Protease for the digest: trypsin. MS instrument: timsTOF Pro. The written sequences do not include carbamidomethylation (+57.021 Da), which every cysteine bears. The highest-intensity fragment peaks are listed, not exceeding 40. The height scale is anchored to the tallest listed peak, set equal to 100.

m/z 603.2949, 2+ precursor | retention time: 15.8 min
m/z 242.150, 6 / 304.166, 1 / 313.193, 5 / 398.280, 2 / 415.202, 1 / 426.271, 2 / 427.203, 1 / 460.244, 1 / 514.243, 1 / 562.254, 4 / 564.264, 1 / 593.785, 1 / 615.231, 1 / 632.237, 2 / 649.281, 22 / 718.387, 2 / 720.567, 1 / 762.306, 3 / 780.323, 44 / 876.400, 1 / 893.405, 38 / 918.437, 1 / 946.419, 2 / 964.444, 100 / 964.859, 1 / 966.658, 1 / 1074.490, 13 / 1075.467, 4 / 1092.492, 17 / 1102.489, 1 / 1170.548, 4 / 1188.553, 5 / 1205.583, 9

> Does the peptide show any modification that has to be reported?
No, none.

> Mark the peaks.
304.17 is y2+; 562.25 is y4+; 649.28 is y5+; 780.32 is y6+; 893.41 is y7+; 964.44 is y8+; 1092.49 is y9+; 242.15 is b2+; 313.19 is b3+; 426.27 is b4+; 762.31 is y6-H2O+; 946.42 is y8-H2O+; 1074.49 is y9-H2O+; 1075.47 is y9-NH3+; 398.28 is a4+; 1205.58 is precursor+

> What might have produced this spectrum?
LQAIMSEEER (confident, 99%)

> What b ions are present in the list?
b2, b3 and b4.

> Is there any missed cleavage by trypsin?
No missed sites.